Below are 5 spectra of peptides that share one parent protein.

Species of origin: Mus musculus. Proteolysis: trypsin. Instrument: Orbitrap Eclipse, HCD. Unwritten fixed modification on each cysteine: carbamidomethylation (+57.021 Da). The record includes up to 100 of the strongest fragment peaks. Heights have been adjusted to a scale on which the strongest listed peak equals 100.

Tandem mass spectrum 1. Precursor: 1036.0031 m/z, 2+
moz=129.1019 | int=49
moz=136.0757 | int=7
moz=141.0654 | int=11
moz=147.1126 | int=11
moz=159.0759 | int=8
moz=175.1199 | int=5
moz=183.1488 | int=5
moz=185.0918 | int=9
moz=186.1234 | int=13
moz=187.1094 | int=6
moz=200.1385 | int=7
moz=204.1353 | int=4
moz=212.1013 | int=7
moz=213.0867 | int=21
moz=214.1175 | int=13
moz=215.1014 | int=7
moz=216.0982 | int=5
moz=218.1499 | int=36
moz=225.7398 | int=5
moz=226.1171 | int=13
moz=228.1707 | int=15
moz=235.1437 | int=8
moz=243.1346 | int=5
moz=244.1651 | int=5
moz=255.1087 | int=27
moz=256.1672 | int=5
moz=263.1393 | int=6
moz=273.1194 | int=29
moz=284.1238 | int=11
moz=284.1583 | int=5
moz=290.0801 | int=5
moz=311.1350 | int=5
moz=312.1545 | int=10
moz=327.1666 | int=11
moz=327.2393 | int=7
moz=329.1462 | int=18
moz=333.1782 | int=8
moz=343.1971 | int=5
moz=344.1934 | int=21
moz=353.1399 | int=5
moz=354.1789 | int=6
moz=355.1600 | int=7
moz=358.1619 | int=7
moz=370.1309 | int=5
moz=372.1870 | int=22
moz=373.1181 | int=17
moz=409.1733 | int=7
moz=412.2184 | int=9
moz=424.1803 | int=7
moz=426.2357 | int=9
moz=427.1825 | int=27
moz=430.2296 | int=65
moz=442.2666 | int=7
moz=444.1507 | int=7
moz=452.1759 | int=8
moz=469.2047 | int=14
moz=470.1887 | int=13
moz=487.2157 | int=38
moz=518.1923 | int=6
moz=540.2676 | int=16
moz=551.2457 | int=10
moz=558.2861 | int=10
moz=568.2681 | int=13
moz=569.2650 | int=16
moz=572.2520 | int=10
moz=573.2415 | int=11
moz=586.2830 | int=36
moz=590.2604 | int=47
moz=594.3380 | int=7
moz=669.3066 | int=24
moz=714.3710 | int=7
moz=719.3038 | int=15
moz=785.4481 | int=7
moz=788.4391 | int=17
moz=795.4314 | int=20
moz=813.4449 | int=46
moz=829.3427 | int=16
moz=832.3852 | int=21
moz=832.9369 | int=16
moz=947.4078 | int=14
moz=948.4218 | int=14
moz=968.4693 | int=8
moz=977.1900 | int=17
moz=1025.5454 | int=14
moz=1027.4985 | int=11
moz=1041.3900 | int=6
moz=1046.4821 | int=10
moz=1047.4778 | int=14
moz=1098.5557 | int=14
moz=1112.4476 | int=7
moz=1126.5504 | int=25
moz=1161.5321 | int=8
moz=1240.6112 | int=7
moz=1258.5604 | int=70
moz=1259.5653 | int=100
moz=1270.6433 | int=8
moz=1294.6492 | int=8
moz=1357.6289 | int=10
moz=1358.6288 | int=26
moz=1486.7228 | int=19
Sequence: GTNVDVKVPDVDLECPDAK (0.99)
Fragment matches: y1-18 at 129.1019; b2-18 at 141.0654; y1 at 147.1126; b2 at 159.0759; internal PD-28 at 185.0918; internal NV-28 at 186.1234; internal VD-28 at 187.1094; y2-18 at 200.1385; internal PD at 213.0867; internal NV at 214.1175; internal VD at 215.1014; internal TN at 216.0982; y2 at 218.1499; internal VK at 228.1707; internal LE at 243.1346; b3-18 at 255.1087; b3 at 273.1194; internal PDA at 284.1238; internal EC at 290.0801; internal VPD at 312.1545; internal VKV at 327.2393; internal NVD at 329.1462; y3 at 333.1782; internal DVK at 343.1971; a4 at 344.1934; b4-18 at 354.1789; b4-17 at 355.1600; internal DLE at 358.1619; b4 at 372.1870; internal CPD at 373.1181; y4-18 at 412.2184; internal PDVD at 427.1825; y4 at 430.2296; internal VDVK at 442.2666; b5-18 at 469.2047; b5-17 at 470.1887; b5 at 487.2157; internal DLEC at 518.1923; internal PDVDL at 540.2676; a6 at 558.2861; b6-18 at 568.2681; y5-18 at 572.2520; b6 at 586.2830; y5 at 590.2604; internal PDVDLE at 669.3066; b7 at 714.3710; y6 at 719.3038; a8 at 785.4481; b8-18 at 795.4314; b8 at 813.4449; y7 at 832.3852; y8 at 947.4078; p-17^2 at 1027.4985; y9 at 1046.4821; y11 at 1258.5604; y11 iso1 at 1259.5653; y12 at 1357.6289

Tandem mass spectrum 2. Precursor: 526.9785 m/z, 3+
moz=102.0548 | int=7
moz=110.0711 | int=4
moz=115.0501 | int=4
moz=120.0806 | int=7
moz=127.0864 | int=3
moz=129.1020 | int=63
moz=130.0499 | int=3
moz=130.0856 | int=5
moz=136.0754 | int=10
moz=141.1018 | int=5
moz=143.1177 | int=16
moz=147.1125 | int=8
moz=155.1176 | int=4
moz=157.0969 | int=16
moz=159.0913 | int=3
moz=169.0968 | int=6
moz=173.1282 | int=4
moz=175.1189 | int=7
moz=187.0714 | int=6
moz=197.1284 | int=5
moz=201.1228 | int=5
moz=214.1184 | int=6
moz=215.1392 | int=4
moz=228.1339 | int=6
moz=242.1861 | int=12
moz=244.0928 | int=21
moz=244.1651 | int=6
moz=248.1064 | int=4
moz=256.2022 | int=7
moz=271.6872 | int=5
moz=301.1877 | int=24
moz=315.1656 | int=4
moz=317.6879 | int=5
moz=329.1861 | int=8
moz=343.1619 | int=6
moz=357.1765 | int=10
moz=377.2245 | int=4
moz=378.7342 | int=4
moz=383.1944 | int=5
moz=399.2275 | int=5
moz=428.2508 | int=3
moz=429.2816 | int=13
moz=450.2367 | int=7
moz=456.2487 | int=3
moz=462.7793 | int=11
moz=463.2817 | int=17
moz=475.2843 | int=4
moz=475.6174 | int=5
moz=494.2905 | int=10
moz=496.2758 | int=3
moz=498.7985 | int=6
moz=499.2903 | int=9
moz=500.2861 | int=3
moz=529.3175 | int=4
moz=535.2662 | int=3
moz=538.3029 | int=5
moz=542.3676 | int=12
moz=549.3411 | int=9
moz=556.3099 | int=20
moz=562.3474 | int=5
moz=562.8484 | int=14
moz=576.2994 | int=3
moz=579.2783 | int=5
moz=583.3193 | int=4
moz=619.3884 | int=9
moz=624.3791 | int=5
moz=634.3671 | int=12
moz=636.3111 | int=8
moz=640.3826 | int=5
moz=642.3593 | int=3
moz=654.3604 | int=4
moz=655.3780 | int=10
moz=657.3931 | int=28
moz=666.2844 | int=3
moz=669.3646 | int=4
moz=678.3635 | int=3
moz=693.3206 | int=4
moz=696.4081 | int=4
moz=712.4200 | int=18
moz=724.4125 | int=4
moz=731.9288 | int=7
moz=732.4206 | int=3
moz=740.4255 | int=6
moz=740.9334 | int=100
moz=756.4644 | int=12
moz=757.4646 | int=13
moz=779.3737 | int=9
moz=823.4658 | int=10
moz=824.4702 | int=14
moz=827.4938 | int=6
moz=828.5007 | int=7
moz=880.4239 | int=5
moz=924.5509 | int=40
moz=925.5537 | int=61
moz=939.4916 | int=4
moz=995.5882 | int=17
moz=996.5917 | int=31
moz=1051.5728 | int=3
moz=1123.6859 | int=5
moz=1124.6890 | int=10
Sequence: VGGEIKAPAVDIKGPK (0.99)
Fragment matches: E immonium at 102.0548; a2 at 129.1020; y1-17 at 130.0856; y1 at 147.1125; b2 at 157.0969; b3 at 214.1184; internal GGE at 244.0928; y2 at 244.1651; y5^2 at 271.6872; y3 at 301.1877; a4 at 315.1656; b4 at 343.1619; internal GGEI at 357.1765; y7^2 at 378.7342; internal PAVD at 383.1944; a5 at 428.2508; y4 at 429.2816; b5 at 456.2487; y9^2 at 462.7793; internal PAVDI at 496.2758; y5 at 542.3676; y11^2 at 562.3474; b7 at 655.3780; y6 at 657.3931; y15^2 at 740.4255; y7 at 756.4644; b9 at 823.4658; y8 at 827.4938; y9 at 924.5509; y10 at 995.5882; y11 at 1123.6859

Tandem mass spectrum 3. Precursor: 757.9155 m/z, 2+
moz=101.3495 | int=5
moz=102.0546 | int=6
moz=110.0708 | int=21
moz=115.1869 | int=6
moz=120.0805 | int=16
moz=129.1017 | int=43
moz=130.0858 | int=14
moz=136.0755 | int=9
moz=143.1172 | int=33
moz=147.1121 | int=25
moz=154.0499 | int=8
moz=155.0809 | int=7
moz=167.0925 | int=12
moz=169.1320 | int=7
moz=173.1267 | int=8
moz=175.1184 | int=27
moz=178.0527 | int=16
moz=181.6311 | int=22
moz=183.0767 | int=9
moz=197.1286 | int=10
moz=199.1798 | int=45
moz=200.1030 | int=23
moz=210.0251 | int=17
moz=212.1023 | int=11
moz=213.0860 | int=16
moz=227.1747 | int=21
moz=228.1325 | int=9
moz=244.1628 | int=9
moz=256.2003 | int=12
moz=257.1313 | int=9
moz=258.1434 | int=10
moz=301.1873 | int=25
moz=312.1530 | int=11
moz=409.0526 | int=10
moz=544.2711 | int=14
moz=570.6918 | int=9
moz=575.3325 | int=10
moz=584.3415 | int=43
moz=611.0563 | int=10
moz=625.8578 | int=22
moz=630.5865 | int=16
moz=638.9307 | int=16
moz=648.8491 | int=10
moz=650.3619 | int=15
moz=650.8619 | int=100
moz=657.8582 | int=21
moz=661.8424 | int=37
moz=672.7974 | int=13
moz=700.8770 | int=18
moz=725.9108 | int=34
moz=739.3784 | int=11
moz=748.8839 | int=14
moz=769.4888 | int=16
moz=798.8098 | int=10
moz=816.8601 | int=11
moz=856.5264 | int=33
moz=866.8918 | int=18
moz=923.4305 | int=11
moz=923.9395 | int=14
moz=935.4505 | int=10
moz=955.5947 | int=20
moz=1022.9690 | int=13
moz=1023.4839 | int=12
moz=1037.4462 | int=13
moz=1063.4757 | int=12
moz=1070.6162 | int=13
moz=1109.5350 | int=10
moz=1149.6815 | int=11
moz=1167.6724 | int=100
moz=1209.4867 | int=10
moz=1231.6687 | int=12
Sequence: ISM(ox)PDVSLNLKGPK (0.99)
Fragment matches: y1-18 at 129.1017; y1-17 at 130.0858; y1 at 147.1121; a2 at 173.1267; y2 at 244.1628; y3 at 301.1873; internal PDV at 312.1530; y11-18^2 at 575.3325; y11^2 at 584.3415; y12-64^2 at 625.8578; y12-18^2 at 648.8491; y12^2 at 657.8582; y7 at 769.4888; y8 at 856.5264; y9 at 955.5947; y10 at 1070.6162; y11 at 1167.6724

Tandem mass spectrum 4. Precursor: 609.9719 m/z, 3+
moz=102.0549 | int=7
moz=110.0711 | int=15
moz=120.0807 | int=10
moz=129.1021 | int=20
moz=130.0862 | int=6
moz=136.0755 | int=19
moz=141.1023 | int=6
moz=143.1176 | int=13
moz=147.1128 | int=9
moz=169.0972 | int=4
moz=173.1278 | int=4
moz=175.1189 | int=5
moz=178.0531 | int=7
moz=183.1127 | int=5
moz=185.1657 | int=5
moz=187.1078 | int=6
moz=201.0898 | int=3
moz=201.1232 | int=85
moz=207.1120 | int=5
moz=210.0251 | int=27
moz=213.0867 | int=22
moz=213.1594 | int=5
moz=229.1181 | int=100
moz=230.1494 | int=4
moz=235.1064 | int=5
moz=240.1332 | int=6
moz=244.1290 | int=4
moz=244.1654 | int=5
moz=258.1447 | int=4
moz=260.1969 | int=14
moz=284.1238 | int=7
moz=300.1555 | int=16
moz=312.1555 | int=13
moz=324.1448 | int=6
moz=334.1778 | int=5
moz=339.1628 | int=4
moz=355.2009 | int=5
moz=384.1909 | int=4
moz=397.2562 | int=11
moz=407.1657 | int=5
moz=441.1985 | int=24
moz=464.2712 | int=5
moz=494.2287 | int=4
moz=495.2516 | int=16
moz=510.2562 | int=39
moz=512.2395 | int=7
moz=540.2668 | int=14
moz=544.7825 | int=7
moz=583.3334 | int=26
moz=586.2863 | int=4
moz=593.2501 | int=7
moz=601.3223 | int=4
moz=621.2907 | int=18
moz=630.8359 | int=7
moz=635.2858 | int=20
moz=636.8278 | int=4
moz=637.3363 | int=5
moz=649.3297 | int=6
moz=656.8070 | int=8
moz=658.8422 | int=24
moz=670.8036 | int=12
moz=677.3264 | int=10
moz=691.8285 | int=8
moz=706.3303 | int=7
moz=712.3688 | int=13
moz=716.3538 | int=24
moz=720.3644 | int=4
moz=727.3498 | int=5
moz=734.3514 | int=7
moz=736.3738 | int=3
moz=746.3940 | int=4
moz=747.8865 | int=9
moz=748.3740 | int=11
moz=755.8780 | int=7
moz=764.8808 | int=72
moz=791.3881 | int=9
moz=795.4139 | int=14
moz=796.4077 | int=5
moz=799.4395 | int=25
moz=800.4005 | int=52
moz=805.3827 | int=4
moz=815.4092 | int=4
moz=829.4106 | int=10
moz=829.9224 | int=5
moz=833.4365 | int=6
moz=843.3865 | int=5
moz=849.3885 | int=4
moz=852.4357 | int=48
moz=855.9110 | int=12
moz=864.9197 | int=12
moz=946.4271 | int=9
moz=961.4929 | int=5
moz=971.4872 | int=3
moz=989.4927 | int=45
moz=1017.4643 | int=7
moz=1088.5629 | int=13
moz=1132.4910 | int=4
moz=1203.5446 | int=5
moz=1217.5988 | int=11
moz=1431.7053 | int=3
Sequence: VEAPDVEVHGPDWHLK (0.99)
Fragment matches: E immonium at 102.0549; H immonium at 110.0711; y1-18 at 129.1021; y1-17 at 130.0862; internal AP-28 at 141.1023; y1 at 147.1128; internal AP at 169.0972; a2 at 201.1232; internal PD at 213.0867; b2 at 229.1181; y2 at 260.1969; internal APD at 284.1238; b3 at 300.1555; internal PDV at 312.1555; internal WH at 324.1448; y3 at 397.2562; internal HGPD at 407.1657; internal PDVE at 441.1985; b5-18 at 494.2287; y8^2 at 495.2516; y13^3 at 510.2562; b5 at 512.2395; internal PDVEV at 540.2668; y9^2 at 544.7825; y4 at 583.3334; y11^2 at 658.8422; internal PDVEVH at 677.3264; y12^2 at 716.3538; y13-18^2 at 755.8780; y13^2 at 764.8808; y14-18^2 at 791.3881; y6 at 795.4139; y14^2 at 800.4005; y7 at 852.4357; y15-18^2 at 855.9110; y15^2 at 864.9197; y8-18 at 971.4872; y8 at 989.4927; y9 at 1088.5629; y10 at 1217.5988; y12 at 1431.7053

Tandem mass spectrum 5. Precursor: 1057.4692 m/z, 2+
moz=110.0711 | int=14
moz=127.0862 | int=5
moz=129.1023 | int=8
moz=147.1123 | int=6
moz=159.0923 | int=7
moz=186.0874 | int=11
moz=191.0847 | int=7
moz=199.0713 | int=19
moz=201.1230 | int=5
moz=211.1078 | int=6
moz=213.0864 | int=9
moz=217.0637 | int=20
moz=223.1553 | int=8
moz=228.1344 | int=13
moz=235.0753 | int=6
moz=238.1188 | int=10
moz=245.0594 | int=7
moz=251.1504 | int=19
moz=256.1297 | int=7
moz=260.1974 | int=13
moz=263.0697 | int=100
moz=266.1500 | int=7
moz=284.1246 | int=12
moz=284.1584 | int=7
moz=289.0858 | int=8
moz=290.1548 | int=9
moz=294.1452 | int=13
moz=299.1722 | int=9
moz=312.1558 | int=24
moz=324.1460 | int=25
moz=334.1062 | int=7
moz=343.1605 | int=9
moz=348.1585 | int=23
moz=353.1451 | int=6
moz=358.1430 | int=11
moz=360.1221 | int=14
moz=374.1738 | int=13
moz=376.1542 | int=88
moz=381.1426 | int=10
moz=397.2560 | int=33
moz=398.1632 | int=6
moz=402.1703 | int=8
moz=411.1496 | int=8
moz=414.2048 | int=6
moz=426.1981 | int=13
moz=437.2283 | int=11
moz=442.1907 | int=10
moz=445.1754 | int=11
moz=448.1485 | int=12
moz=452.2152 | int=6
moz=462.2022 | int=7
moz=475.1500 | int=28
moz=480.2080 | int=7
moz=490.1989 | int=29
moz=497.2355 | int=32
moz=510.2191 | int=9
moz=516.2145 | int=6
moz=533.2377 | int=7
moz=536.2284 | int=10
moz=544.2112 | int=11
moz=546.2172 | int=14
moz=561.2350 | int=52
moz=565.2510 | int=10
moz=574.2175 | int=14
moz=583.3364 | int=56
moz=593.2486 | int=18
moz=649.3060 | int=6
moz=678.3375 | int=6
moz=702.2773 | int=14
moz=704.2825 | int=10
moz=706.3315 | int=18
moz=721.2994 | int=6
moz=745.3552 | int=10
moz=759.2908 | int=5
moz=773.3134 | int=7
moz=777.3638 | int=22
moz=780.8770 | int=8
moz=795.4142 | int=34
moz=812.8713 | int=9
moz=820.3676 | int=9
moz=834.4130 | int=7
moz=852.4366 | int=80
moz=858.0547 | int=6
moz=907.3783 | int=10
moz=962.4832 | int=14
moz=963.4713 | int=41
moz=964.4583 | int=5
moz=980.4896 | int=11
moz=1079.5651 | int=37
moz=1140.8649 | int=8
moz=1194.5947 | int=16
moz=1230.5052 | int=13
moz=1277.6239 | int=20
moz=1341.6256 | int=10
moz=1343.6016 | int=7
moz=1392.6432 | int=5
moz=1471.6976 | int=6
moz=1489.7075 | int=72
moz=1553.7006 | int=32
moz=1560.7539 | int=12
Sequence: M(ox)DINAPDM(ox)DVQGPDWHLK (0.99)
Fragment matches: H immonium at 110.0711; y1-18 at 129.1023; y1 at 147.1123; W immonium at 159.0923; internal NA at 186.0874; b2-64 at 199.0713; internal PD at 213.0864; internal HL-28 at 223.1553; internal IN at 228.1344; a2 at 235.0753; b2-18 at 245.0594; internal HL at 251.1504; y2 at 260.1974; b2 at 263.0697; internal APD at 284.1246; internal INA at 299.1722; b3-64 at 312.1558; internal WH at 324.1460; internal DIN at 343.1605; a3 at 348.1585; b3-18 at 358.1430; internal PDM(ox) at 360.1221; b3 at 376.1542; y3 at 397.2560; b4-64 at 426.1981; internal WHL at 437.2283; a4 at 462.2022; internal PDM(ox)D at 475.1500; b4 at 490.1989; b5-64 at 497.2355; a5 at 533.2377; internal PDWH at 536.2284; b5-17 at 544.2112; b5 at 561.2350; internal PDM(ox)DV at 574.2175; y4 at 583.3364; internal PDWHL at 649.3060; internal PDM(ox)DVQ at 702.2773; y13-64^2 at 745.3552; b7 at 773.3134; y13^2 at 777.3638; y14-64^2 at 780.8770; y6 at 795.4142; y14^2 at 812.8713; y7 at 852.4366; y8-18 at 962.4832; y8-17 at 963.4713; y8 at 980.4896; y9 at 1079.5651; y10 at 1194.5947; y11-64 at 1277.6239; y11 at 1341.6256; y13-64 at 1489.7075; y13 at 1553.7006; y14-64 at 1560.7539

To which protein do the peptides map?
AHNAK nucleoprotein (Ahnak, E9Q616).